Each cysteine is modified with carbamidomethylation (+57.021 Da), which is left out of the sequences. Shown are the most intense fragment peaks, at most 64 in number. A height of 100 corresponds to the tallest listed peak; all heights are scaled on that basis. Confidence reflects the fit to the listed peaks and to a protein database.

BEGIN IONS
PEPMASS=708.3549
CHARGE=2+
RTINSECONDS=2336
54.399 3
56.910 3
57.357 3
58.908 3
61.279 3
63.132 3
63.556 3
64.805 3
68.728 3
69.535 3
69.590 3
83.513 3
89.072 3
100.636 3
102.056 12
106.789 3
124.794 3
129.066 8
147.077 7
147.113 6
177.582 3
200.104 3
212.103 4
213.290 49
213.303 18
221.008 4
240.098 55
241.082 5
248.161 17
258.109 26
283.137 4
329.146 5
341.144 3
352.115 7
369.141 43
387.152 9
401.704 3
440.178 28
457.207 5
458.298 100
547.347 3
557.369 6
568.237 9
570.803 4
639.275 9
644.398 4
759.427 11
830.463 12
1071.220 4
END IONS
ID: EQEAQADSVPITK, very high
Molecular formula: C59H98N16O24; Calculated monoisotopic mass: 1414.6940 Da; Error: +0.9 ppm; Intensity explained: 69%; Bond coverage: 9 of 12; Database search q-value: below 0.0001; Protein: Alpha-aminoadipate reductase (CNAG_03588, J9VYK4); Position in protein: 137-149; Organism: Cryptococcus neoformans; Precursor neutral mass: 1414.695 Da; Residues the ladder does not order: E1-Q2, A4-Q5, P10-I11
Annotation: y(4) 458.298, b(2)-H2O 240.098, b(3)-H2O 369.141, b(4)-H2O 440.178, b(2) 258.109, y(2) 248.161, y(8) 830.463, a(1) 102.056, y(7) 759.427, b(5)-H2O 568.237, b(6)-H2O 639.275, b(3) 387.152, y(1) 147.113, y(5) 557.369, int. QEAQ 457.207, int. QEA 329.146, b(2)-NH3 241.082, y(6) 644.398, y(11)-H2O 2+ 570.803, int. AQ 200.104

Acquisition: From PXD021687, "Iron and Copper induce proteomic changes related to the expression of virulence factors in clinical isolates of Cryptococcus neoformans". The material is from Cryptococcus neoformans VNI. The study asks how combined iron and copper exposure changes the cytoplasmic proteome of two clinical isolates of Cryptococcus neoformans var. grubii VNI with high and low pathogenicity. Each isolate was grown in minimal medium with or without 50 µM iron plus 500 µM copper, in four biological replicates, and the conditions were compared by label-free quantitative proteomics. The digesting enzyme was trypsin. The experiment used Q Exactive HF as its mass spectrometer.